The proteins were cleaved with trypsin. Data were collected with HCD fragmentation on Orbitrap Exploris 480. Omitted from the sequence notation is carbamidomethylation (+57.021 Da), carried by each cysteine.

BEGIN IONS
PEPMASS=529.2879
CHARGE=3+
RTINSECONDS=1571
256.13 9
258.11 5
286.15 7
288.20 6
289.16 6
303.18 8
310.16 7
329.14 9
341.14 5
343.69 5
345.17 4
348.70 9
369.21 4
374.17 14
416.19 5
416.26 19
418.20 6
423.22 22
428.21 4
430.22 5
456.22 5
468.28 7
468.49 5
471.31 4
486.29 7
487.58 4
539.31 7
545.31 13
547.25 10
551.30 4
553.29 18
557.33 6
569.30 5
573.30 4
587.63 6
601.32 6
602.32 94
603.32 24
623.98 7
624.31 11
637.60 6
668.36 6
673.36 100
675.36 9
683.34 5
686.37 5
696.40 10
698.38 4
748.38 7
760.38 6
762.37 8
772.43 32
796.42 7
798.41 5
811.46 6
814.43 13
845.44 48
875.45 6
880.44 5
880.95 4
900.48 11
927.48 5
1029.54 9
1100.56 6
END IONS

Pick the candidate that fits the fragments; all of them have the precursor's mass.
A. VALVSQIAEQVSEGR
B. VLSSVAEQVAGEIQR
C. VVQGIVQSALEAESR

B = VLSSVAEQVAGEIQR. Matching the b and y ions to the spectrum gives 0 for A, 13 for B and 1 for C.

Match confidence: 0.99
Fragment assignments:
- 303.18: y2
- 416.26: y3
- 545.31: y4
- 602.32: y5
- 673.36: y6
- 772.43: y7
- 900.48: y8
- 1029.54: y9
- 1100.56: y10
- 486.29: b5
- 557.33: b6
- 686.37: b7
- 814.43: b8
- 286.15: y2-NH3
- 369.21: b4-H2O
- 468.28: b5-H2O
- 539.31: b6-H2O
- 668.36: b7-H2O
- 796.42: b8-H2O
- 258.11: internal-EQ
- 329.14: internal-AEQ
- 345.17: internal-SSVA
- 428.21: internal-VAEQ